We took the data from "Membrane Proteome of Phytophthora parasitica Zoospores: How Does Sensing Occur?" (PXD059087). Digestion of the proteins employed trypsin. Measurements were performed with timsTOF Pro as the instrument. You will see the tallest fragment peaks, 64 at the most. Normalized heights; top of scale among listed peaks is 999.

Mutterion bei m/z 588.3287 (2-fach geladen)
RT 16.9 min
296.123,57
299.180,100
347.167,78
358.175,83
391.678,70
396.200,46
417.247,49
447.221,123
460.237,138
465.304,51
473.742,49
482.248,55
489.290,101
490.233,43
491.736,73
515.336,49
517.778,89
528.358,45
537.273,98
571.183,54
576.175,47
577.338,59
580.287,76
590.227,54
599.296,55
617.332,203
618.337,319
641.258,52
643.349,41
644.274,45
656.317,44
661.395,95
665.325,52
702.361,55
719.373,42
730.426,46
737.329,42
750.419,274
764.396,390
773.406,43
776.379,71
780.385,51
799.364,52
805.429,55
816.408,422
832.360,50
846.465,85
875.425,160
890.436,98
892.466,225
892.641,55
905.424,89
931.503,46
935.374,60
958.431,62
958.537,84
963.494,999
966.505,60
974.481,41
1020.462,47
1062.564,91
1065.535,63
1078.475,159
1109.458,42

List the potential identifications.
LVAQFEAAQAK
Reliability: firm, 99%

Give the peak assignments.
- 417.247: y4
- 473.742: y9-NH3²⁺
- 482.248: y9²⁺
- 617.332: y6
- 764.396: y7
- 875.425: y8-NH3
- 892.466: y8
- 963.494: y9
- 1062.564: y10

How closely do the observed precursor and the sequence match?
Calculation gives m/z 588.3246, hence an error of +7.0 ppm.

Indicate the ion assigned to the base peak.
The signal at m/z 963.494 is annotated y9: the last 9 residues (AQFEAAQAK), charge 1+.

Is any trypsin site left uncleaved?
No missed sites.